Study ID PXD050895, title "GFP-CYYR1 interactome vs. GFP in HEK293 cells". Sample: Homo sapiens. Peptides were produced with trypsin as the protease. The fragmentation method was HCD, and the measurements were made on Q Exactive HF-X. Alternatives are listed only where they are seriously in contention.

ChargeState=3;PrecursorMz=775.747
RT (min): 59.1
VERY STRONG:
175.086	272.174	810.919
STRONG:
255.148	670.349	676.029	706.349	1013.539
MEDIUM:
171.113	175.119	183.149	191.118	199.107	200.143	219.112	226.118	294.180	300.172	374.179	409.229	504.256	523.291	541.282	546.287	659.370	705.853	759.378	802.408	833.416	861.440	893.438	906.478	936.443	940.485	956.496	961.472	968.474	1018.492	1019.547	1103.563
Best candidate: WLPQQNAAHFLLSTNDKTIK [uncertain]
Labelled peaks: a2 (272.174) | y18++ (1013.539) | y18+++ (676.029) | b15++ (861.440) | y8 (906.478) | b2 (300.172) | y17-NH3++ (956.496)